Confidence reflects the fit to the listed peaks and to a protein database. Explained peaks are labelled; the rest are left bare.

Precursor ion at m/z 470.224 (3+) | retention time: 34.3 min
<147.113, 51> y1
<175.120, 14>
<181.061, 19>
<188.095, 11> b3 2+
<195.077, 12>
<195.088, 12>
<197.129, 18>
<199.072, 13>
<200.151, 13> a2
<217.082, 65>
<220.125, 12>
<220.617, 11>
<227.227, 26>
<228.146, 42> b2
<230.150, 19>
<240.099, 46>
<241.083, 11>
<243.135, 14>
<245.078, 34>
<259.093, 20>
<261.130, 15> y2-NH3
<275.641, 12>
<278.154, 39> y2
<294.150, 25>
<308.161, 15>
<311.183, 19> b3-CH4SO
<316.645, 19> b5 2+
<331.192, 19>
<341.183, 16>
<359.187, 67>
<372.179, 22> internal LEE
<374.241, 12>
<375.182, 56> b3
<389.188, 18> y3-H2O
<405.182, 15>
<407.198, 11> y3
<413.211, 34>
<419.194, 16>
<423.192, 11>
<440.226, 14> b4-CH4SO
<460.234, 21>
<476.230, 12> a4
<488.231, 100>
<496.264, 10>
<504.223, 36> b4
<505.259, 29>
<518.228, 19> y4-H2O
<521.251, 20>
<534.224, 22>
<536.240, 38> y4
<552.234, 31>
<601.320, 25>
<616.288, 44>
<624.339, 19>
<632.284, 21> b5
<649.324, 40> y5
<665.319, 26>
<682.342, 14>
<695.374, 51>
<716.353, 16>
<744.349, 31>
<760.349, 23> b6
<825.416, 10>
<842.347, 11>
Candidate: RAM[Oxidation]EQQLEEMK [75%] / RAMEQQLEEM[Oxidation]K [20%]
Too few site-determining ions to place the modification firmly.
From protein: Myosin-9 isoform X1 (myh9b, A0AC58J082) | Precursor neutral mass: 1407.650 Da

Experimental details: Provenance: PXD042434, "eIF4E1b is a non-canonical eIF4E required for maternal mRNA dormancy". This one is from Danio rerio. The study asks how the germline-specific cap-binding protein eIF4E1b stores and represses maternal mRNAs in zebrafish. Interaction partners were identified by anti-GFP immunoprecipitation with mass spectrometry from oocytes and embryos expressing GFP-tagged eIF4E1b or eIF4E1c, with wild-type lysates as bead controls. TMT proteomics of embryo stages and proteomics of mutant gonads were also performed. Digestion protease: trypsin. For these spectra the fragmentation method was HCD.